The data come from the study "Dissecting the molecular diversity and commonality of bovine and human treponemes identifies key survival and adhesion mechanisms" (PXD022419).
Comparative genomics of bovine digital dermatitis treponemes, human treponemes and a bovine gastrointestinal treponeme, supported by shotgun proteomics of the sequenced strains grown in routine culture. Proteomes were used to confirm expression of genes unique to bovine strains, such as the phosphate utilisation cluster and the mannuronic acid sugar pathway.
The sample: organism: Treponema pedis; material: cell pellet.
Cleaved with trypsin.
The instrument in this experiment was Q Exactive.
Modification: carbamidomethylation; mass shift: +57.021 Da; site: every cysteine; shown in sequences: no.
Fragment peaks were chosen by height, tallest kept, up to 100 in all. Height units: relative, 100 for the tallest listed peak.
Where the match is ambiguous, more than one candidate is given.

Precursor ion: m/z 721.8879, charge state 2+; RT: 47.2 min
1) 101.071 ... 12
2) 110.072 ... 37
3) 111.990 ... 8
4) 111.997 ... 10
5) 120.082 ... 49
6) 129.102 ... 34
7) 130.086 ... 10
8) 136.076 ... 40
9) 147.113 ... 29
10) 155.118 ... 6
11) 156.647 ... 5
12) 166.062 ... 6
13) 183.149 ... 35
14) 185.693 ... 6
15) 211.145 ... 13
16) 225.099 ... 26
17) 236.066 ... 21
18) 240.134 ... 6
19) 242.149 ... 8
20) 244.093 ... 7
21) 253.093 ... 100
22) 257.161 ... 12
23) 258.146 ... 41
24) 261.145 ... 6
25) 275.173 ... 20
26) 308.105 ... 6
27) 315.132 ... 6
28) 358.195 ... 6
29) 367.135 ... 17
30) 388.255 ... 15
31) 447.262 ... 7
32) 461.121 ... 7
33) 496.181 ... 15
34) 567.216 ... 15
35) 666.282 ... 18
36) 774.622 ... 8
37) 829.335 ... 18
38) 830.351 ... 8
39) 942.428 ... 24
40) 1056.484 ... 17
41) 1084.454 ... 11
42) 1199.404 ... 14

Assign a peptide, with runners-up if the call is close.
DHNEAVYLILQK [very high, 99%]

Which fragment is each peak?
101.071  Q immonium
110.072  H immonium
129.102  y_1-H2O
130.086  y_1-NH3
136.076  Y immonium
147.113  y_1
225.099  a_2
242.149  internal-LQ
244.093  internal-NE
253.093  b_2
257.161  y_2-H2O
258.146  y_2-NH3
275.173  y_2
315.132  internal-NEA
367.135  b_3
388.255  y_3
447.262  internal-AVYL
496.181  b_4
567.216  b_5
666.282  b_6
829.335  b_7
942.428  b_8